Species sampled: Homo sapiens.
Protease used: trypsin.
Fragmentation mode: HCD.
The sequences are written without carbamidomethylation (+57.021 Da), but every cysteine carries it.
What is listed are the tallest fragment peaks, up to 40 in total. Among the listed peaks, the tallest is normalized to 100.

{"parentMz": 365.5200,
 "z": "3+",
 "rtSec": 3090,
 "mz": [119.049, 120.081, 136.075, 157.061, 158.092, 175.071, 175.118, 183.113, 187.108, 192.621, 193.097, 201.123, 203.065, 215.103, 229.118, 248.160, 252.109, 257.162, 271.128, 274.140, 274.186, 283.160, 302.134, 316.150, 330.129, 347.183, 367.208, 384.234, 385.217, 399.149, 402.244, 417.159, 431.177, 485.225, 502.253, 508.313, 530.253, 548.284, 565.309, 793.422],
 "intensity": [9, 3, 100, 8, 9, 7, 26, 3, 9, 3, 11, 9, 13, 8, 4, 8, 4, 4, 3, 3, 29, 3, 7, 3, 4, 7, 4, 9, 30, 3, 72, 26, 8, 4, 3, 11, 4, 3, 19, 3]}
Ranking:
1) SDVDLYQVR 99%
Calculated mass: 1093.5404 Da
Error: -2.0 ppm
Bonds covered: 7 of 8
Protein: 26S proteasome non-ATPase regulatory subunit 9 (PSMD9, O00233)
Location: 65-73
Observed mass: 1093.538 Da
Ions assigned: 136.075 -> Y immonium, 402.244 -> y3+, 385.217 -> y3-NH3+, 274.186 -> y2+, 417.159 -> b4+, 175.118 -> y1+, 565.309 -> y4+, 203.065 -> b2+, 187.108 -> int(DV-CO), 384.234 -> y3-H2O+, 201.123 -> int(DL-CO), 158.092 -> y1-NH3+, 215.103 -> int(DV), 302.134 -> b3+, 175.071 -> a2+, 229.118 -> int(DL), 257.162 -> y2-NH3+, 330.129 -> int(DVD), 530.253 -> b5+, 548.284 -> y4-NH3+, 793.422 -> y6+, 274.140 -> a3+, 399.149 -> b4-H2O+, 283.160 -> y4++, 502.253 -> a5+